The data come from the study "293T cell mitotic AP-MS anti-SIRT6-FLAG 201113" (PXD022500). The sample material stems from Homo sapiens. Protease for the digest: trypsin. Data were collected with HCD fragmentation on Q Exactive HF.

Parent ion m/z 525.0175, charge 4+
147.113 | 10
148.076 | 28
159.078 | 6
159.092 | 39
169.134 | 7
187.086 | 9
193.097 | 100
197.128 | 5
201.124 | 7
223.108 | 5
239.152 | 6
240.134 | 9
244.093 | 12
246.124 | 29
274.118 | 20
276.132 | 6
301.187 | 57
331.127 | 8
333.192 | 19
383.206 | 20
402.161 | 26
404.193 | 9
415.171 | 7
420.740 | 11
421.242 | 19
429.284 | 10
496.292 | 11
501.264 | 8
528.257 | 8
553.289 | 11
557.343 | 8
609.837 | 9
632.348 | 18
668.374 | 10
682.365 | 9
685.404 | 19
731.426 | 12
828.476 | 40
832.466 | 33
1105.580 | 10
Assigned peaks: y1 at 147.113 | y3 at 301.187 | y4 at 429.284 | y5 at 557.343 | y6 at 685.404 | y7 at 832.466 | y9 at 1105.580 | y9^2 at 553.289 | y10^2 at 609.837 | b2 at 159.078 | b4 at 402.161 | y6-NH3 at 668.374 | y8-NH3^2 at 501.264 | y11-H2O^2 at 682.365 | SQD internal at 331.127 | FQQ internal at 404.193 | imm W at 159.092
Plausible peptides:
1. ASQDINSYLSWFQQKPGK: 99%
Modified residues: none | Chemical formula: C95H141N25O29 | Cleavages seen: 10 of 17 | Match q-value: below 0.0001 | Order not shown by the fragments: A1-S2, Q3-D4, I5-Y8, S10-W11, P16-G17